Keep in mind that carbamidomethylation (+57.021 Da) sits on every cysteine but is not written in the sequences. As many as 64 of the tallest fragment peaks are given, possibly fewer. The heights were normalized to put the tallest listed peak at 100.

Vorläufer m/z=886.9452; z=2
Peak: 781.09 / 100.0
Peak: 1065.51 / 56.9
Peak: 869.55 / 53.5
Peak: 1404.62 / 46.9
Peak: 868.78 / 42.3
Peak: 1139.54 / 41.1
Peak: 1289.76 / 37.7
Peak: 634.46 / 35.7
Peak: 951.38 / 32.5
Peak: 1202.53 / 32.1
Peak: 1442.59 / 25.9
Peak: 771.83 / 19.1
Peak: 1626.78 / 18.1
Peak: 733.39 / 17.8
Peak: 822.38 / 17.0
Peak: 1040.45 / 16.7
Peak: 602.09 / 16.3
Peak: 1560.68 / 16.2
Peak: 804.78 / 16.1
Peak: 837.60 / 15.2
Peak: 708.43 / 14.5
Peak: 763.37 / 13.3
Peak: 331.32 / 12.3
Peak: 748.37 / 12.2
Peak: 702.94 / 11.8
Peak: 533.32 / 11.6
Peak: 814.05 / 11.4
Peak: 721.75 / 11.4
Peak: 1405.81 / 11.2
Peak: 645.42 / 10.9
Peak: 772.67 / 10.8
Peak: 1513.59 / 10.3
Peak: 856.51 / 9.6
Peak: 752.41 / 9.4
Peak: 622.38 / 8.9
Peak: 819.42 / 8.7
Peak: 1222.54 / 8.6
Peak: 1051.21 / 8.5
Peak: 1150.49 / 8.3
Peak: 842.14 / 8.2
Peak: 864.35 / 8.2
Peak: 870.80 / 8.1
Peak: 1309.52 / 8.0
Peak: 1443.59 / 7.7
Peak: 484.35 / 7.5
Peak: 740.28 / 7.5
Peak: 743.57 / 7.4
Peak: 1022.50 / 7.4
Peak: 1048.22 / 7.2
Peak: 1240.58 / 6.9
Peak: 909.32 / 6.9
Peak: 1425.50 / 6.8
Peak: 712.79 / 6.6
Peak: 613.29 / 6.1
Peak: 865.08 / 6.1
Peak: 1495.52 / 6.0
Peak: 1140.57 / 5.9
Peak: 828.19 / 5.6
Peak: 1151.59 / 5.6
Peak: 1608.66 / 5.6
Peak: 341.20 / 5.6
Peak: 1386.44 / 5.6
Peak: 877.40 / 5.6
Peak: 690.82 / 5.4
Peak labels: y3 +ALK 331.32, y5 +SD 533.32, y6 +T 634.46, y7 +V 733.39, y8 +M 864.35, y9 +S 951.38, y10 +N 1065.51, y11 +H 1202.53, y11++ 602.09, y12 +S 1289.76, y12++ 645.42, y13 +D 1404.62, y13++ 702.94, y14++ +V 752.41, y15 +G 1560.68, y15++ 781.09, y16++ +I 837.60, b5 484.35, b7 +SH 708.43, b8 +N 822.38, b9 +S 909.32, b10 +M 1040.45, b11 +V 1139.54, b12 +T 1240.58, b14 +SD 1442.59, b15 +A 1513.59, b16 +L 1626.78, b16++ 814.05, y14-H2O++ 743.57, y15-H2O++ 771.83, b10-H2O 1022.50, b12-H2O 1222.54, b13-H2O 1309.52, b14-NH3 1425.50, b16-H2O 1608.66, a4 341.20, b11 M+1 1140.57, y13 M+1 1405.81, b14 M+1 1443.59
Possible identities:
1. VIGVDSHNSMVTSDALK, probability 99%
Mods: none; Error: -0.9 ppm; Share of listed intensity explained: 72%; Bond coverage: 15 of 16; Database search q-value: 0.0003; Species: Oryza sativa; Observed mass: 1771.876 Da

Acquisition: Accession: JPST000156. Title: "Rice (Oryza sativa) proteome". Source organism: Oryza sativa. Conditions of this sample: material: undifferentiated cultured cells; extract: tryptic digest. The digest was prepared with trypsin. Instrument used: LTQ Orbitrap. Fragment tolerance: 0.5 m/z.